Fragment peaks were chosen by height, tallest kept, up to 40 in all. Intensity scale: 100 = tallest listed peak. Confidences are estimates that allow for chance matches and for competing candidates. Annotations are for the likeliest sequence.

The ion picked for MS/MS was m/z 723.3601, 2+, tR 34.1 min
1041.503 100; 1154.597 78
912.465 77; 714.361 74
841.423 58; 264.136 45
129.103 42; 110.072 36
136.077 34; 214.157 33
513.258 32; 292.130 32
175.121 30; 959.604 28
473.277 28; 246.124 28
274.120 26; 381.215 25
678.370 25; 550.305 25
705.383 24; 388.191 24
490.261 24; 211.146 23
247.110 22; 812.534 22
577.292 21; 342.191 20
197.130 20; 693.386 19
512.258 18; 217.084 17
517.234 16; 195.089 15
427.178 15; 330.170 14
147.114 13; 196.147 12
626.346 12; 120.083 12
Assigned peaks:
175.121,y1 +R
550.305,y4 +FLD
678.370,y5 +Q
841.423,y6 +Y
912.465,y7 +A
1041.503,y8 +E
1154.597,y9 +I
292.130,b2 +QY
512.258,y8-H2O++
274.120,b2-H2O
388.191,b3-NH3
517.234,b4-NH3
264.136,a2
714.361,prec-H2O++
120.083,imm F
136.077,imm Y
Top hit: QYIEAYQFLDR, near certain, 99%
Chemical formula: C67H96N16O20
Precursor mass error: +4.8 ppm
Matched intensity: 55%
Bonds covered: 7 of 10
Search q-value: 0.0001
Measured neutral mass: 1444.706 Da
Residues the ladder does not order: Q1-Y2, F8-D10

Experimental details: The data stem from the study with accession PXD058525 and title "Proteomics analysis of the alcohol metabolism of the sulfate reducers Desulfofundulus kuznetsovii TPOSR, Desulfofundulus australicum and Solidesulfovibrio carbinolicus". The sample: material: cells; genotype: wild type; treatment: electron donor: methanol; dose: 20 mM; medium: sulfate basal medium with cobalt and vitamin B12; time: mid-exponential phase. Digest: trypsin. Spectra from Orbitrap Exploris 480, fragmentation method HCD.